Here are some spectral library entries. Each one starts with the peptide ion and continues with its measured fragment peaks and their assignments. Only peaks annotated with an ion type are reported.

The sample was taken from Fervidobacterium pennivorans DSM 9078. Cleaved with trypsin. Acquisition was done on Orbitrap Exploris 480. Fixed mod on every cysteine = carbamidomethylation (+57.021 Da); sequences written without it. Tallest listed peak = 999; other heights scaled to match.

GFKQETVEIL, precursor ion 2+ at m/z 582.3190
```text
120.08;451 F immonium
132.10;999 y1
173.13;139 TV-CO internal
177.10;330 a2
201.12;199 TV internal
205.10;111 b2
215.14;330 EI-CO internal
229.12;198 VE internal
243.13;152 EI internal
245.19;690 y2
257.16;70 KQ internal
258.11;102 QE internal
330.17;109 ETV internal
337.17;100 b6-H2O++
346.18;126 b6++
359.16;85 QET internal
386.20;70 KQE internal
443.24;104 b4-H2O
444.23;125 b4-NH3
461.25;151 b4
562.30;69 a5
590.29;208 b5
673.33;228 b6-H2O
674.32;167 b6-NH3
691.34;360 b6
762.41;84 a7
772.40;167 b7-H2O
790.41;367 b7
891.46;108 a8
901.44;329 b8-H2O
902.43;266 b8-NH3
919.45;591 b8
```
Assignment confidence: near certain

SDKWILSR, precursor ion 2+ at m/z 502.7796
```text
158.09;70 y1-NH3
159.09;164 W immonium
175.12;230 y1
245.13;103 y2-NH3
313.15;71 b3-H2O
331.16;65 b3
401.75;120 y6++
488.32;633 y4
517.24;68 b4
674.40;999 y5
802.49;96 y6
```
Assignment confidence: near certain

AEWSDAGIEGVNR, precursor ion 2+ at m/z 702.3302
```text
159.09;999 W immonium
173.09;197 a2
175.12;425 y1
201.09;346 b2
574.29;216 y5
744.40;408 y7
815.43;330 y8
930.47;299 y9
1017.49;471 y10
1203.57;128 y11
```
Assignment confidence: near certain

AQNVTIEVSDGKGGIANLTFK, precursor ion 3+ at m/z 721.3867
```text
129.10;204 y1-H2O
147.11;121 y1
183.08;480 b2-NH3
200.10;999 b2
294.18;246 y2
297.12;123 b3-NH3
314.15;437 b3
344.18;223 TIE internal
395.23;181 y3
654.35;130 y13++
693.40;122 y6
703.88;178 y14++
768.40;264 y15++
824.95;208 y16++
875.47;516 y17++
920.52;397 y9
925.00;121 y18++
982.02;290 y19++
1105.64;258 y11
1220.67;130 y12
1307.69;331 y13
1406.77;163 y14
1535.80;132 y15
1536.81;149 y15 13C
```
Assignment confidence: near certain